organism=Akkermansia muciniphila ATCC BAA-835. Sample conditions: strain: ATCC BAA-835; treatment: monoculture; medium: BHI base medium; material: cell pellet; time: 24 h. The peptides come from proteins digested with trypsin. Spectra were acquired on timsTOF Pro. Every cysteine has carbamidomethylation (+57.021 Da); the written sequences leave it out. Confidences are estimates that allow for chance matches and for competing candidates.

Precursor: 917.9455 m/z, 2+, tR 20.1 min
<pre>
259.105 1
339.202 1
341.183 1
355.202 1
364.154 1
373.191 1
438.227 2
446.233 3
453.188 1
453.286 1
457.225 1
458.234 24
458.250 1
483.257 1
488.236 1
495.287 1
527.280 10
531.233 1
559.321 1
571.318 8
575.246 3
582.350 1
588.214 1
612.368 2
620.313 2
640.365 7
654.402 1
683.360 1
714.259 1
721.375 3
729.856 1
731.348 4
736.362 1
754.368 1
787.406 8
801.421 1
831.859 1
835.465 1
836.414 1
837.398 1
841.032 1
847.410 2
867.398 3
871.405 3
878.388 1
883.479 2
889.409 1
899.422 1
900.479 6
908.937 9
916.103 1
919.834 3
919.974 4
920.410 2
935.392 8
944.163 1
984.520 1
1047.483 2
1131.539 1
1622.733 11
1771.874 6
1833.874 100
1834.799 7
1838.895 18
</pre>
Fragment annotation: y4+ = 458.23, y5+ = 571.32, y6+ = 731.35, y7+ = 878.39, y8+ = 935.39, y15+ = 1622.73, b6+ = 527.28, b7+ = 640.37, b8+ = 787.41, b9+ = 900.48, y8-CH4SO+ = 871.41, b5-H2O+ = 438.23, a7+ = 612.37, parent-H2O++ = 908.94
What it could be:
- VLGADALM(ox)LGM(ox)CLPDAR	very strong, 99%
Molecular formula: C76H131N21O25S3 | Calculated mass: 1833.8787 Da | Backbone bonds with an ion: 9 of 16 | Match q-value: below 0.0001 | Protein: Peptidase M20 (Amuc_1759, B2UMM1) | Protein's organism: Akkermansia muciniphila | Neutral mass: 1833.876 Da